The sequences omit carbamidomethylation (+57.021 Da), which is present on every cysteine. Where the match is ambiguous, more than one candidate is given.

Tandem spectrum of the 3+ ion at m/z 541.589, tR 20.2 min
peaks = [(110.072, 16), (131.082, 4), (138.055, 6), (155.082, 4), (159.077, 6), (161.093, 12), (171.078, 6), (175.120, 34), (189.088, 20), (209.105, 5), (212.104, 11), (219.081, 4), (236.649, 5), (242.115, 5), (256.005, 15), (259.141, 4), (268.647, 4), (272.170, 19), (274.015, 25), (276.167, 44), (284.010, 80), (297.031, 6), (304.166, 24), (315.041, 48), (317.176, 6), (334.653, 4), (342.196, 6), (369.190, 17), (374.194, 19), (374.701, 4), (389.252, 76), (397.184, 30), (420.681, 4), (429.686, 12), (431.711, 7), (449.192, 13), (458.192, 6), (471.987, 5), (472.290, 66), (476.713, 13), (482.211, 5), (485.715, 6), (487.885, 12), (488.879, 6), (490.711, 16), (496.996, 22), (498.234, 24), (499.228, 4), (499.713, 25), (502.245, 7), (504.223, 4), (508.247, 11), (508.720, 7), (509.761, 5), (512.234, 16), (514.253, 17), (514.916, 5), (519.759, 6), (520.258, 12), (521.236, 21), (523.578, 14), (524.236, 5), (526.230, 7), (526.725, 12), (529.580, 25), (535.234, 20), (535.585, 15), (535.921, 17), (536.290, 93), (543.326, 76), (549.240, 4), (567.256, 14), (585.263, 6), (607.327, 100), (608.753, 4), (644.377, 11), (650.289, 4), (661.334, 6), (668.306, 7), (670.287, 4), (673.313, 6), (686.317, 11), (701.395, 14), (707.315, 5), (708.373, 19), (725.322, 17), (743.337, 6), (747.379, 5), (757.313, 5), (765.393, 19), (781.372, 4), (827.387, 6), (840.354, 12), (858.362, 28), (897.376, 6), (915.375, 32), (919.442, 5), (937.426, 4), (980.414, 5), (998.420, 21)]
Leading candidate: TSAHTSTGDGTAM(+15.99)ITR
Estimated confidence: 99%
PTMs: oxidation on M13
Calculated monoisotopic mass: 1621.7366 Da
Share of listed intensity explained: 67%
Source protein: Succinate dehydrogenase [ubiquinone] flavoprotein subunit, mitochondrial (SDHA, P31040)
Residues: 267-282
Organism: Homo sapiens
Observed mass: 1621.745 Da
Order not fixed by the main ion series: T1-S2, A3-H4
Peaks accounted for: 175.120 y1, 276.167 y2, 389.252 y3, 536.290 y4, 268.647 y4^2, 607.327 y5, 304.166 y5^2, 708.373 y6, 765.393 y7, 189.088 b2, 397.184 b4, 498.234 b5, 585.263 b6, 686.317 b7, 743.337 b8, 858.362 b9, 429.686 b9^2, 915.375 b10, 458.192 b10^2, 508.720 b11^2, 259.141 y2-NH3, 472.290 y4-CH4SO, 236.649 y4-CH4SO^2, 543.326 y5-CH4SO, 644.377 y6-CH4SO, 701.395 y7-CH4SO, 747.379 y7-H2O, 374.194 y7-H2O^2, 431.711 y8-H2O^2, 919.442 y9-H2O, 673.313 y13-H2O^2, 171.078 b2-H2O, 242.115 b3-H2O, 567.256 b6-H2O, 668.306 b7-H2O, 334.653 b7-H2O^2, 725.322 b8-H2O, 840.354 b9-H2O, 420.681 b9-H2O^2, 897.376 b10-H2O, 449.192 b10-H2O^2, 998.420 b11-H2O, 499.713 b11-H2O^2, 535.234 b12-H2O^2, 608.753 b13-H2O^2, 161.093 a2, 369.190 a4, 520.258 p-CH4SO^3, 535.585 p-H2O^3, 535.921 p-NH3^3, 131.082 int(SA-CO), 159.077 int(SA), 209.105 int(AH), 219.081 int(AM(+15.99)), 110.072 H immonium

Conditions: The sample was prepared from Homo sapiens. Fragmentation = HCD.